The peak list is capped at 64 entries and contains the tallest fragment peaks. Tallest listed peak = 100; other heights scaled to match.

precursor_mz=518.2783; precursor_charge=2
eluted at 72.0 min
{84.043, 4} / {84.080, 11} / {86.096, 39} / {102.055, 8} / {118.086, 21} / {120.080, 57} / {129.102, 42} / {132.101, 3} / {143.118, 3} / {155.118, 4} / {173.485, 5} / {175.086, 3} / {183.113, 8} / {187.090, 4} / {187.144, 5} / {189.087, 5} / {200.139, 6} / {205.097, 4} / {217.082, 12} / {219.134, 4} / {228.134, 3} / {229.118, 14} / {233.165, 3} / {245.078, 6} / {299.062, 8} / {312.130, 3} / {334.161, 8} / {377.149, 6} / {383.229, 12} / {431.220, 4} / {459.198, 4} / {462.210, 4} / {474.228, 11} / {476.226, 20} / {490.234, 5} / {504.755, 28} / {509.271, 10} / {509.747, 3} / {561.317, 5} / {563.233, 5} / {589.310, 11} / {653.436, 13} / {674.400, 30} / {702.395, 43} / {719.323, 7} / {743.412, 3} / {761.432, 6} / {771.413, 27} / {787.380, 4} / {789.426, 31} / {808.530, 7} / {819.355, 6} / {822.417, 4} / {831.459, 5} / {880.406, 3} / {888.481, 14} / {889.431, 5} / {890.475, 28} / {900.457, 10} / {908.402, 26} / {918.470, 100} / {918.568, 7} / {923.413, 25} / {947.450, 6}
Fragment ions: y(1) = 118.086, y(3) = 334.161, y(7) = 831.459, y(8) = 888.481, b(2) = 205.097, b(4) = 476.226, b(5) = 589.310, b(6) = 702.395, b(7) = 789.426, b(8) = 918.470, y(2)-H2O = 229.118, b(4)-NH3 = 459.198, b(7)-H2O = 771.413, b(8)-H2O = 900.457, a(5) = 561.317, a(6) = 674.400, a(7) = 761.432, a(8) = 890.475, parent-H2O++ = 509.271, int SE-CO = 189.087, int SE = 217.082, Imm-L/I = 86.096, Imm-E = 102.055, Imm-F = 120.080
Leading candidate: FGDRLLSEV
Chance of being right: 99%
Competing matches: none
Formula: C46H74N12O15
Calculated mass: 1034.5397 Da
Share of listed intensity explained: 62%
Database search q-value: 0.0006
Observed mass: 1034.542 Da

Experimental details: The sample material stems from Homo sapiens. The sample: run type: fraction series; strain: SK-N-MC expressing HLA-A*02:01; material: cells; health: Ewing sarcoma; treatment: untreated; extract: HLA class I peptides (bb7.2 immunoprecipitation); fraction: 4. Digestion: none; peptides measured without protease treatment. Note that the instrument was Orbitrap Fusion.